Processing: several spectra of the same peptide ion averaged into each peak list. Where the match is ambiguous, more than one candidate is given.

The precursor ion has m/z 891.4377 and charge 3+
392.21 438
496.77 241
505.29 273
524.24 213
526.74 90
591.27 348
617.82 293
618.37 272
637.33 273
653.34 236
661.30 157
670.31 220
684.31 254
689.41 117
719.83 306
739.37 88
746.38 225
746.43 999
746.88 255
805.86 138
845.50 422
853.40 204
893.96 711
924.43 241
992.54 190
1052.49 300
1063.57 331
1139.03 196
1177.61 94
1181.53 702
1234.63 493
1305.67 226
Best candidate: DAVTHLTDAQEWAGGGAM[+15.9949]VGALLGSTK (almost certain)
Chemical formula: C114H182N32O40S; Explained intensity: 84%; Bonds covered: 17 of 26; Residues whose order the peaks leave open: D1-H5, T7-D8, G24-K27
Interpreted peaks: [(392.21, "y4"), (496.77, "y10^2+"), (505.29, "y5"), (524.24, "b5"), (526.74, "b10^2+"), (591.27, "b11^2+"), (617.82, "y14^2+"), (618.37, "y6"), (637.33, "b6"), (653.34, "y15^2+"), (684.31, "b12^2+"), (689.41, "y7"), (719.83, "b13^2+"), (746.38, "y16^2+"), (746.43, "y8"), (746.88, "y16^2+ iso1"), (845.50, "y9"), (853.40, "b8"), (924.43, "b9"), (992.54, "y10"), (1052.49, "b10"), (1063.57, "y11"), (1177.61, "y13"), (1181.53, "b11"), (1234.63, "y14"), (1305.67, "y15")]

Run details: Sampled organism(s): Zea mays. Precursors were fragmented using CID.